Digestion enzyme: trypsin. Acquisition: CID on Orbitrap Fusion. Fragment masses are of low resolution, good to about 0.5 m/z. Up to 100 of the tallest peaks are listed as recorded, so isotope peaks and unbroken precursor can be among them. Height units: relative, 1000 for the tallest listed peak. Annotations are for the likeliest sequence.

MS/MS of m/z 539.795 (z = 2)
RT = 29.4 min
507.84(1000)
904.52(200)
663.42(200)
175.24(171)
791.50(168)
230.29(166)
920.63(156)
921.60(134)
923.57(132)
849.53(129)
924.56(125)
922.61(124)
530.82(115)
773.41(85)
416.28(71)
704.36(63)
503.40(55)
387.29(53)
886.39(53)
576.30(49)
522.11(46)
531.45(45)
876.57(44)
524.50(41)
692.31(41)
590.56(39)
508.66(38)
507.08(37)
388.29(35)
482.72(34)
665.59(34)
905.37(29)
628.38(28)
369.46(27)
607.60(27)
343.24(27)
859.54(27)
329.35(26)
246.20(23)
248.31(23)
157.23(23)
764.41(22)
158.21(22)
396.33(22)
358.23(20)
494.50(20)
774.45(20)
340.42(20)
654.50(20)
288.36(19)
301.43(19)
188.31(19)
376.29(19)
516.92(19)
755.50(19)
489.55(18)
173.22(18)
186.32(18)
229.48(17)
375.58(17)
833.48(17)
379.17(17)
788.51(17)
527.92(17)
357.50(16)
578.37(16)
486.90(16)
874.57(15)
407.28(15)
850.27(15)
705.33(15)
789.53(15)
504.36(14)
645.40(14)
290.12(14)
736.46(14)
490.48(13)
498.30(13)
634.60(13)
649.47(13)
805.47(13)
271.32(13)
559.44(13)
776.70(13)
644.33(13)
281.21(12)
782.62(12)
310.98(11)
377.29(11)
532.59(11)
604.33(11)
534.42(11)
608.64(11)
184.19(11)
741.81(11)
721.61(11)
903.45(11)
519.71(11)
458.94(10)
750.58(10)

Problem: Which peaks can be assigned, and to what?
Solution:
| m/z | ion |
|---|---|
| 175.24 | y1 +R |
| 576.30 | y5 |
| 663.42 | y6 +S |
| 416.28 | b1 +(tmt)-W |
| 503.40 | b2 +S |
| 590.56 | b3 +S |
| 704.36 | b4 +N |
| 791.50 | b5 +S |
| 904.52 | b6 +L |
| 157.23 | y1-H2O |
| 358.23 | y3-NH3 |
| 773.41 | b5-H2O |
| 886.39 | b6-H2O |
| 876.57 | a6 |
| 530.82 | prec-H2O 2+ |
| 504.36 | b2 M+1 |
| 705.33 | b4 M+1 |
| 905.37 | b6 M+1 |

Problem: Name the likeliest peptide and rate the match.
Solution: (tmt)-WSSNSLR [0.98]

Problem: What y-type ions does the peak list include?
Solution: y1, y5 and y6.

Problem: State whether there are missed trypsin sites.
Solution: No missed cleavages.